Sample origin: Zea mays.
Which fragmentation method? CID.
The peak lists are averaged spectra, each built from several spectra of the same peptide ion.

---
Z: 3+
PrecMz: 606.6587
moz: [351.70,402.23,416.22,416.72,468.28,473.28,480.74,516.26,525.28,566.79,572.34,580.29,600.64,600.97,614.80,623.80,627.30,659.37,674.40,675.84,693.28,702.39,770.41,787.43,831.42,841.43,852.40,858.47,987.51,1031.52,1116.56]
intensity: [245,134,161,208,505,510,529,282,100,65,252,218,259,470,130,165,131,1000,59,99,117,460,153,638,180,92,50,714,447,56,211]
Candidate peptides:
#1 RPLTPHEEAQSVGQLR, 99%
Calculated mass: 1816.9544 Da
Intensity explained: 92%
Bond coverage: 9 of 15
Stretches of unproven order: R1-T4, G13-R16
Explained peaks:
351.70 → b6(2+)
416.22 → b7(2+)
468.28 → b4
473.28 → y4
480.74 → b8(2+)
516.26 → b9(2+)
572.34 → y5
580.29 → b10(2+)
600.64 → parent-18(3+)
600.97 → parent-17(3+)
614.80 → b11-18(2+)
623.80 → b11(2+)
627.30 → y11(2+)
659.37 → y6
674.40 → a6
675.84 → y12(2+)
702.39 → b6
770.41 → y7-17
787.43 → y7
831.42 → b7
841.43 → y8-17
858.47 → y8
987.51 → y9
1031.52 → b9
1116.56 → y10